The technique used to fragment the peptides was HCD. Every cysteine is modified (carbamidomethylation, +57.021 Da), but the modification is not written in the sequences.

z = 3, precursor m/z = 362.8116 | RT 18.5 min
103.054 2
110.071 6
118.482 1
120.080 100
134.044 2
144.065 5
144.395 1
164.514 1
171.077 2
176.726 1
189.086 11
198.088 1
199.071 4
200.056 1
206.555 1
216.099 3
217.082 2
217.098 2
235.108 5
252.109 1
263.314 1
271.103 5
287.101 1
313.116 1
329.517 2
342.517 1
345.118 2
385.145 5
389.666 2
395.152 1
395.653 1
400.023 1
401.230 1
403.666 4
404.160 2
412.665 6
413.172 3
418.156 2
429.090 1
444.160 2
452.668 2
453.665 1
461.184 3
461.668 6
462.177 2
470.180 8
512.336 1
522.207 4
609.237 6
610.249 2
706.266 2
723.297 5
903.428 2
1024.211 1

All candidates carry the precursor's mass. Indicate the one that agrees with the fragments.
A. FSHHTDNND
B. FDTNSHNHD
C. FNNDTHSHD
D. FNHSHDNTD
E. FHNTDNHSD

Selected: B, FDTNSHNHD. b and y ions matched: 3 for A, 7 for B, 3 for C, 2 for D and 2 for E.

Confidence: 0.99
Fragment annotation: 110.07 -> Imm-H, 120.08 -> Imm-F, 134.04 -> y1, 189.09 -> int(DT-CO), 198.09 -> int(TN-H2O), 199.07 -> int(DT-H2O), 216.10 -> int(TN), 217.08 -> int(DT), 235.11 -> a2, 252.11 -> int(HN), 271.10 -> y2, 385.15 -> y3, 412.67 -> y7++, 418.16 -> int(DTNS), 461.67 -> y8-NH3++, 470.18 -> y8++, 522.21 -> y4, 609.24 -> y5